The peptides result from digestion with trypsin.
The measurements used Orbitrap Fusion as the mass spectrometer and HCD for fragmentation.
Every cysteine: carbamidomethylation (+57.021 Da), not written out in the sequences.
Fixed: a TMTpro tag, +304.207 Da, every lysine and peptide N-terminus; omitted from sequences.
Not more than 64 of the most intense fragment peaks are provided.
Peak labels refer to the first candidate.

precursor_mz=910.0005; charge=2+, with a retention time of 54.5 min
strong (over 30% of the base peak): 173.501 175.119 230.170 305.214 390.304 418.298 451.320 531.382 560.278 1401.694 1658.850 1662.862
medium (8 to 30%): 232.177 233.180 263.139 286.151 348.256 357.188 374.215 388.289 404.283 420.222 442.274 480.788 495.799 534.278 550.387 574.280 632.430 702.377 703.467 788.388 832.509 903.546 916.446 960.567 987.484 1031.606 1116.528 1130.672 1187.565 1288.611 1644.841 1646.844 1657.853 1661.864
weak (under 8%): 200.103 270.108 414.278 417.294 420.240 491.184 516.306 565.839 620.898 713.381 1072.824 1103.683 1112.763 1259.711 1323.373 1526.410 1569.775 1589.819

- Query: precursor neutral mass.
  It is 1817.986 Da, since (m/z − 1.00728) × 2 gives that value.

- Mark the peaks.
  175.12 y1 | 200.10 int(AQ) | 286.15 y2-17 | 305.21 intact tag | 357.19 y3-17 | 374.22 y3 | 390.30 a1 | 418.30 b1 | 531.38 b2 | 560.28 y5 | 632.43 b3 | 703.47 b4 | 788.39 y7 | 832.51 b5 | 903.55 b6 | 916.45 y9 | 960.57 b7 | 987.48 y10 | 1031.61 b8 | 1116.53 y11 | 1130.67 b9 | 1187.57 y12 | 1259.71 b10 | 1288.61 y13 | 1401.69 y14

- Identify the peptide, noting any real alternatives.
  ILTAEAGAVEGEAQR
How sure: 99%

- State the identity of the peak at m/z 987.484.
  The signal at m/z 987.484 is annotated y10: the last 10 residues (AGAVEGEAQR), charge 1+.

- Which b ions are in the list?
  b1, b2, b3, b4, b5, b6, b7, b8, b9 and b10.

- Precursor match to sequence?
  That is an error of +3.1 ppm, since the calculated m/z is 909.9977.